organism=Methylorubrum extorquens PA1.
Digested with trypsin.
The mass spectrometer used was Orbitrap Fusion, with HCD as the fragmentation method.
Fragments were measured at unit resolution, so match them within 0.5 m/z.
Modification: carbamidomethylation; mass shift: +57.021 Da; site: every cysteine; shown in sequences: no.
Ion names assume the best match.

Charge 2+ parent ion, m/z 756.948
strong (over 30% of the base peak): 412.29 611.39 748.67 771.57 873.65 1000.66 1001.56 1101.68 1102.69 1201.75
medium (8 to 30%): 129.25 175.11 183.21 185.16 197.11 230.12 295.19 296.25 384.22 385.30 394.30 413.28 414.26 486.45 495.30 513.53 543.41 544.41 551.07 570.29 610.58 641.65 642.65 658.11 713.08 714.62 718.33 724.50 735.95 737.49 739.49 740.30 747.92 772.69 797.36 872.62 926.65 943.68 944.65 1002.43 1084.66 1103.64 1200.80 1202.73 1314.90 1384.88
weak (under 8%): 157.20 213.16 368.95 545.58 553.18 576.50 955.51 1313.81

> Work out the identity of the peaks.
m/z 175.11: y1
m/z 544.41: y6
m/z 714.62: y8
m/z 771.57: y9
m/z 872.62: y10
m/z 943.68: y11
m/z 1000.66: y12
m/z 1101.68: y13
m/z 1200.80: y14
m/z 1313.81: y15
m/z 1384.88: y16
m/z 513.53: b5
m/z 641.65: b7
m/z 157.20: y1-H2O
m/z 926.65: y11-NH3
m/z 1084.66: y13-NH3
m/z 183.21: b2-NH3
m/z 296.25: b3-NH3
m/z 394.30: b4-H2O
m/z 724.50: b8-H2O
m/z 412.29: b4 or y4-H2O
m/z 747.92: parent-H2O^2
m/z 772.69: y9+i
m/z 1001.56: y12+i

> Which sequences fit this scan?
KALVTGATGGLGGAIAR
How sure: firm

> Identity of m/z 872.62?
At m/z 872.62 the ion is y10, which denotes the last 10 residues (TGGLGGAIAR), charge 1+.